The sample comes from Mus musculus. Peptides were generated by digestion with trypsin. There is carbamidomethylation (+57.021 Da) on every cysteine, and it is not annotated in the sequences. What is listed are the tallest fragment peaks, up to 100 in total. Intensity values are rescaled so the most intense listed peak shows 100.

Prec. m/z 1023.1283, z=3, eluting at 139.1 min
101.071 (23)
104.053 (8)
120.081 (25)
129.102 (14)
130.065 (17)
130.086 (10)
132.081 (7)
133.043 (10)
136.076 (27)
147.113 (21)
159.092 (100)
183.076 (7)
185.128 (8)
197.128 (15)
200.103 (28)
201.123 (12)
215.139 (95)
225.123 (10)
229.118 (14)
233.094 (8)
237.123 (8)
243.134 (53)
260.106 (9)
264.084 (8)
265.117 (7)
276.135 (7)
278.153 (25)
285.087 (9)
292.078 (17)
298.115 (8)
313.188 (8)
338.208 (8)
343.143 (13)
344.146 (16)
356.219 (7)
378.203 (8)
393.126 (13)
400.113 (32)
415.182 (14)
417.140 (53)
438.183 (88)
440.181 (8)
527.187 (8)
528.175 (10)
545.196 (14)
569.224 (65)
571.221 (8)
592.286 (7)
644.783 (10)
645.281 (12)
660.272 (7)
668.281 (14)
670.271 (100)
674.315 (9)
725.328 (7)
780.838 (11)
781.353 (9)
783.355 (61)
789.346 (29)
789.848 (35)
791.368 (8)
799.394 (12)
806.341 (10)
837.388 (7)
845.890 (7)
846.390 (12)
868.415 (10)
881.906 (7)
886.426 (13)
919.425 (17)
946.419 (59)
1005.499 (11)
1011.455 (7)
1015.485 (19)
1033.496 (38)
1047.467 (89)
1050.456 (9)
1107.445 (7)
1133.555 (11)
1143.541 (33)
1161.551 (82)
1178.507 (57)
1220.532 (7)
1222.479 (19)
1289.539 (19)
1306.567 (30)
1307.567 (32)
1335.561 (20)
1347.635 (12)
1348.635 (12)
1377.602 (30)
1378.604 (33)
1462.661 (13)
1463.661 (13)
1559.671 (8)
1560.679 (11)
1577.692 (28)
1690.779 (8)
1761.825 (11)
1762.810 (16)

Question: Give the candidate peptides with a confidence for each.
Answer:
  EILGDRDSFQWDDLAQMTYLTMCMK | near certain, 99%

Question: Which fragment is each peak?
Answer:
159.09 → immonium W
670.27 → y_5
215.14 → a_2
1047.47 → y_8
438.18 → y_3
1161.55 → b_10
569.22 → y_4
783.36 → y_6
946.42 → y_7
1178.51 → y_9
243.13 → b_2
417.14 → internal WDD
1033.50 → b_9
789.85 → b_13^2+ isotope
1143.54 → b_10-H2O
1378.60 → y_11 isotope
1307.57 → y_10 isotope
1377.60 → y_11
1306.57 → y_10
789.35 → b_13^2+
1577.69 → b_13
200.10 → internal AQ
136.08 → immonium Y
278.15 → y_2
120.08 → immonium F
101.07 → immonium Q
147.11 → y_1
1289.54 → y_10-NH3
1015.49 → b_9-H2O
292.08 → internal MC
344.15 → internal DDL
129.10 → y_1-H2O
545.20 → internal QWDD
229.12 → internal DL
415.18 → internal DDLA
886.43 → b_8
1463.66 → b_12 isotope
393.13 → internal TMC
1462.66 → b_12
1348.64 → b_11 isotope
1347.64 → b_11
846.39 → b_14^2+ isotope
645.28 → y_10-H2O^2+ isotope
799.39 → b_7
201.12 → internal DL-CO
1005.50 → a_9
780.84 → b_13-NH3^2+
1560.68 → b_13-H2O isotope
1133.56 → a_10
130.09 → y_1-NH3
644.78 → y_10-H2O^2+
133.04 → immonium C(cam)
868.42 → b_8-H2O
225.12 → b_2-H2O
260.11 → internal QM
674.32 → b_11^2+
104.05 → immonium M
338.21 → b_3-H2O
313.19 → internal LAQ
264.08 → internal MC-CO
237.12 → internal TY-CO
378.20 → internal TYL
185.13 → internal LA
233.09 → internal MT
1559.67 → b_13-H2O
1690.78 → b_14
276.14 → internal FQ
265.12 → internal TY
356.22 → b_3
845.89 → b_14^2+

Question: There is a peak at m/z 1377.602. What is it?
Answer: m/z 1377.602 is labelled y_11, which refers to the last 11 residues (AQMTYLTMCMK), charge 1+.